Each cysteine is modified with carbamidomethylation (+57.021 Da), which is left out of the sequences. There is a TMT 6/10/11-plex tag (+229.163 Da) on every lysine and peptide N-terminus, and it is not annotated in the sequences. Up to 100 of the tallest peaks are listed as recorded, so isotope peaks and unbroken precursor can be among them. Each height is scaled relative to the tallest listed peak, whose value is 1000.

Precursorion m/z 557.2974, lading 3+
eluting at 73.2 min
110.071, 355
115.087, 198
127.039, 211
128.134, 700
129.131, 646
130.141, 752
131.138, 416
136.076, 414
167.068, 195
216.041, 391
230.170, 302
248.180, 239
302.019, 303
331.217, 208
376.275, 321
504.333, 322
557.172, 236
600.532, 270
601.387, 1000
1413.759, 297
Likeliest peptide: TTHY[Phospho]GSLPQK, 80%; TT[Phospho]HYGSLPQK, 5%
The site of the modification is ambiguous.
Protein: Myelin basic protein (Mbp, P04370)
Neutral mass: 1668.870 Da
Assignments (top candidate): 110.071 = H immonium; 128.134 = reporter; 129.131 = reporter; 130.141 = reporter; 131.138 = reporter; 136.076 = Y immonium; 216.041 = Y(ph) immonium; 230.170 = cleaved tag; 331.217 = b1; 376.275 = y1; 504.333 = y2; 601.387 = y3

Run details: Sampled organism(s): Mus musculus. The sample: method: TMT labelled, phosphopeptide enrichment, LC-MS/MS; extract: phosphotyrosine enrichment. The protein sample was treated with trypsin for digestion. Acquired with HCD fragmentation.